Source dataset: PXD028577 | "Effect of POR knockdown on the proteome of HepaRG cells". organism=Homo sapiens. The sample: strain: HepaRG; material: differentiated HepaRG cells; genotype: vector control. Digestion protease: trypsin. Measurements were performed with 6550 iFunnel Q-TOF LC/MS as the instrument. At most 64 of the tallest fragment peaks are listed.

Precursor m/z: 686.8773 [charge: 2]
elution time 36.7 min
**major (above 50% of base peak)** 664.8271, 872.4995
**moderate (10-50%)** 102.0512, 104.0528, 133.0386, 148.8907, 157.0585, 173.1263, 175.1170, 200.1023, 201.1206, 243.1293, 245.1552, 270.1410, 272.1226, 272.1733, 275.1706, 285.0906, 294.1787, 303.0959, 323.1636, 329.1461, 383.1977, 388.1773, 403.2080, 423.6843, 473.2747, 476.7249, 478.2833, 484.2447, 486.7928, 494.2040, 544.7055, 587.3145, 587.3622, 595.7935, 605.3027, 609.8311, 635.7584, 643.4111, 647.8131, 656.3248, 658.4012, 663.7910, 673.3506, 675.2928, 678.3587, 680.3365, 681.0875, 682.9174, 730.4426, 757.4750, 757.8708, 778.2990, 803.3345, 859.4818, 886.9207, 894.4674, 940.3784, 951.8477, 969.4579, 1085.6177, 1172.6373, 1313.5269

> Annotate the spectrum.
m/z 175.1170: y1 +R
m/z 587.3622: y4 +LLW
m/z 658.4012: y5 +A
m/z 757.4750: y6 +V
m/z 872.4995: y7 +D
m/z 1085.6177: y9 +NV
m/z 1172.6373: y10 +S
m/z 201.1206: b2 +IS
m/z 270.1410: b3-H2O
m/z 484.2447: b5-NH3
m/z 173.1263: a2
m/z 678.3587: prec-NH3++
m/z 329.1461: int(NVD)

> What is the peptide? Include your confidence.
1. ISSNVDVALLWR (confidence 0.90)

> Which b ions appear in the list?
b2.

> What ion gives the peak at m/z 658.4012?
m/z: 658.4012 | Ion: y5 | Description: the last 5 residues (ALLWR), charge 1+

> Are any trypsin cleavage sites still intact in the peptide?
Missed cleavages: none.